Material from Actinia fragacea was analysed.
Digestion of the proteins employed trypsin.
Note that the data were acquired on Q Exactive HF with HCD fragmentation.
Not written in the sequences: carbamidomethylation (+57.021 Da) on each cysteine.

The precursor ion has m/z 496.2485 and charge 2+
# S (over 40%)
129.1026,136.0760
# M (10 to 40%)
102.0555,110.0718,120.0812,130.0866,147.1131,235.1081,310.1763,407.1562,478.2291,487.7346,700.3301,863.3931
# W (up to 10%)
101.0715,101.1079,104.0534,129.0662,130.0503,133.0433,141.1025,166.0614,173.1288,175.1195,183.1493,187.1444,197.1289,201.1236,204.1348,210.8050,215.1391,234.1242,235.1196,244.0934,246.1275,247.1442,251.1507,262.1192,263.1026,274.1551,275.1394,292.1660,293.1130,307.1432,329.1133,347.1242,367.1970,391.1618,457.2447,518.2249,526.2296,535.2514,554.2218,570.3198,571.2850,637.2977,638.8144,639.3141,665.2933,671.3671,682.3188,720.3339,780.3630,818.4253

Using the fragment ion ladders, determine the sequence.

Precursor neutral mass is 990.482 Da (m/z 496.2485, charge state 2+).

y ions in order from the C-terminus, measured from water plus a proton (19.018):
y1 147.1131: +128.0953 = K
y2 310.1763: +163.0632 = Y
y3 457.2447: +147.0684 = F
y5 700.3301: +243.0854 = maybe D + Q, or E + N, or G + W; order not shown
y6 863.3931: +163.0630 = Y
From: last y ion; to: whole peptide (MH+); difference: 128.10 = K

Take a proton (1.007) as the start and read the b series from the N-terminus:
b2 292.1660: +291.1587 = maybe K + Y; order not shown
b4 535.2514: +243.0854 = maybe D + Q, or E + N, or G + W; order not shown
b5 682.3188: +147.0674 = F
From the end of the b ladder to the whole peptide (MH+, less water): 291.16 = maybe K + Y; order not shown

What the steps support is KY{243.0854}FYK; they leave the rest open.

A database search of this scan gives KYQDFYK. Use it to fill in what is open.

QD weighs 243.086, for the gap of 243.0854.
The peptide's calculated mass is 990.481 Da.

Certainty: 98%
Annotation: [(101.0715, "Q immonium"), (101.1079, "a1"), (120.0812, "F immonium"), (129.1026, "y1-H2O"), (130.0866, "y1-NH3"), (136.0760, "Y immonium"), (147.1131, "y1"), (235.1081, "int(DF-CO)"), (244.0934, "int(QD)"), (263.1026, "int(DF)"), (274.1551, "b2-H2O"), (275.1394, "b2-NH3"), (292.1660, "b2"), (310.1763, "y2"), (391.1618, "int(QDF)"), (407.1562, "int(YQD)"), (457.2447, "y3"), (487.7346, "precursor-NH3 2+"), (518.2249, "b4-NH3"), (535.2514, "b4"), (554.2218, "int(YQDF)"), (665.2933, "b5-NH3"), (682.3188, "b5"), (700.3301, "y5"), (863.3931, "y6")]